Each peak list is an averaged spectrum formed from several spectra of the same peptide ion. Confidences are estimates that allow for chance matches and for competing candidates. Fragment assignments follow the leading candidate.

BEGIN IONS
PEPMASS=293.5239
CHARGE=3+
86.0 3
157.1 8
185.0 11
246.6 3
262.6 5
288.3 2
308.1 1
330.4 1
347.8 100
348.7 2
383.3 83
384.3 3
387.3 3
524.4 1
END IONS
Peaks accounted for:
288.3	y2+
387.3	y3+
524.4	y4+
262.6	y4++
347.8	y6++
383.3	y7++
185.0	b2+
246.6	b5++
Assignment: LAGLHVLR
How sure: firm
Mods: none; Monoisotopic mass: 877.5498 Da; Matched intensity: 92%; Protein match: Chaperone protein HscA (hscA, P0A6Z1); Position in protein: 174-181

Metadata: Sample from Escherichia coli. These are CID spectra. Fragment masses are of low resolution, good to about 0.5 m/z.